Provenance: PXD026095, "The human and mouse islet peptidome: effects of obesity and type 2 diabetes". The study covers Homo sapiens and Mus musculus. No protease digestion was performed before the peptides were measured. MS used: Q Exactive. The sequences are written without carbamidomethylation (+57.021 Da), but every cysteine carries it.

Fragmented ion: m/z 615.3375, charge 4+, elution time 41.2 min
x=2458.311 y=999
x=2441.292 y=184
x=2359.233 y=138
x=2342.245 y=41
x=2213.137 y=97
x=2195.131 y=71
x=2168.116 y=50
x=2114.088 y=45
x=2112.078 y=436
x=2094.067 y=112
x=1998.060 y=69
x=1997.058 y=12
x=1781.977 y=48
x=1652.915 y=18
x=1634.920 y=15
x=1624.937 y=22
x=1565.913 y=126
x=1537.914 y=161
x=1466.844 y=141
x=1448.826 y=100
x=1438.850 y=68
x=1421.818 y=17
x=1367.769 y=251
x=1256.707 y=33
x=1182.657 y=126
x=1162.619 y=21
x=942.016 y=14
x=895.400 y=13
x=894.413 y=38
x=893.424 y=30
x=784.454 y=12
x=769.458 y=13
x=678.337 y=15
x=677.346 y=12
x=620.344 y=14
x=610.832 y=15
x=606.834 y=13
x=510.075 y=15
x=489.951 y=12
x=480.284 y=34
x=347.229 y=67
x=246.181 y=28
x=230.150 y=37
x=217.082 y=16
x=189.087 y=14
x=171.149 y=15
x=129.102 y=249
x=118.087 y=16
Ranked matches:
- [Gln->pyro-Glu]-QKTTTRRIVDGKVVSETNDTKV 99%
Mods: cyclisation to pyroglutamate on the N-terminus
Formula: C103H180N32O37
Precursor mass error: +0.9 ppm
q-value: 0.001
Organism: Homo sapiens
Order taken from the database: Q1-D10
Interpreted peaks:
x=2458.311 y=999 prec
x=2441.292 y=184 n/a
x=2359.233 y=138 n/a
x=2342.245 y=41 n/a
x=2213.137 y=97 b20
x=2195.131 y=71 b20-H2O
x=2168.116 y=50 n/a
x=2114.088 y=45 n/a
x=2112.078 y=436 b19
x=2094.067 y=112 b19-H2O
x=1998.060 y=69 n/a
x=1997.058 y=12 b18
x=1781.977 y=48 b16
x=1652.915 y=18 b15
x=1634.920 y=15 b15-H2O
x=1624.937 y=22 a15
x=1565.913 y=126 b14
x=1537.914 y=161 a14
x=1466.844 y=141 b13
x=1448.826 y=100 b13-H2O
x=1438.850 y=68 a13
x=1421.818 y=17 n/a
x=1367.769 y=251 b12
x=1256.707 y=33 n/a
x=1182.657 y=126 b10
x=1162.619 y=21 b21-NH3²⁺
x=942.016 y=14 b17²⁺
x=895.400 y=13 n/a
x=894.413 y=38 n/a
x=893.424 y=30 y8
x=784.454 y=12 n/a
x=769.458 y=13 n/a
x=678.337 y=15 n/a
x=677.346 y=12 y6
x=620.344 y=14 b11²⁺
x=610.832 y=15 prec-H2O⁴⁺
x=606.834 y=13 n/a
x=510.075 y=15 n/a
x=489.951 y=12 n/a
x=480.284 y=34 n/a
x=347.229 y=67 y3
x=246.181 y=28 y2
x=230.150 y=37 int. KT
x=217.082 y=16 int. SE
x=189.087 y=14 int. SE-CO
x=171.149 y=15 n/a
x=129.102 y=249 n/a
x=118.087 y=16 y1